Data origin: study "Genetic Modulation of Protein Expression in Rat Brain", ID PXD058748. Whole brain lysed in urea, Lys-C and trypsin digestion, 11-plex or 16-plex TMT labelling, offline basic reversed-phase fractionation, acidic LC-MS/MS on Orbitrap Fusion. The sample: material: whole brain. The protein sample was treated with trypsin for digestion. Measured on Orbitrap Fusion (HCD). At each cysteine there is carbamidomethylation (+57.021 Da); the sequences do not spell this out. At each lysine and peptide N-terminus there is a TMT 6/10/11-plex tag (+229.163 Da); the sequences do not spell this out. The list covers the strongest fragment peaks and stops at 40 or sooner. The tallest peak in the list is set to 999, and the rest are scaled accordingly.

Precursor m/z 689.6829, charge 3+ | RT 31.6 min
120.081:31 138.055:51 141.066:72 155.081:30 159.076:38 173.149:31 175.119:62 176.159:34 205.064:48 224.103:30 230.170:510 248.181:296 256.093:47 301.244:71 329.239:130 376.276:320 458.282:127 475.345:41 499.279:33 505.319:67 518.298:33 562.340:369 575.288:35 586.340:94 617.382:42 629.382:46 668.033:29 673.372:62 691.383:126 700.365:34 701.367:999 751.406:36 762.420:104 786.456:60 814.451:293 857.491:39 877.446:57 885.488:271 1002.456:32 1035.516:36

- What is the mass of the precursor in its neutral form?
  (m/z − 1.00728) × 3 = 2066.027 Da.

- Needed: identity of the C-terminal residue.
  It is lysine (K).

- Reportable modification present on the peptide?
  Yes - oxidation on M7.

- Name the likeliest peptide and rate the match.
  1. VEQDLAM[Oxidation]GTDAEGEK | 99%

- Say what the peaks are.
  y1 at 376.276, y2 at 505.319, y3 at 562.340, y4 at 691.383, y5 at 762.420, y6 at 877.446, y8 at 1035.516, b1 at 329.239, b2 at 458.282, b3 at 586.340, b4 at 701.367, b5 at 814.451, b6 at 885.488, y4-H2O at 673.372, a1 at 301.244, a5 at 786.456, a6 at 857.491, int(GT-H2O) at 141.066, int(GT) at 159.076, int(M[Oxidation]G) at 205.064, tag ion at 230.170

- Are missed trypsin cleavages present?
  Zero.

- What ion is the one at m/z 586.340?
  The signal at m/z 586.340 corresponds to b3, namely the first 3 residues (VEQ), charge 1+.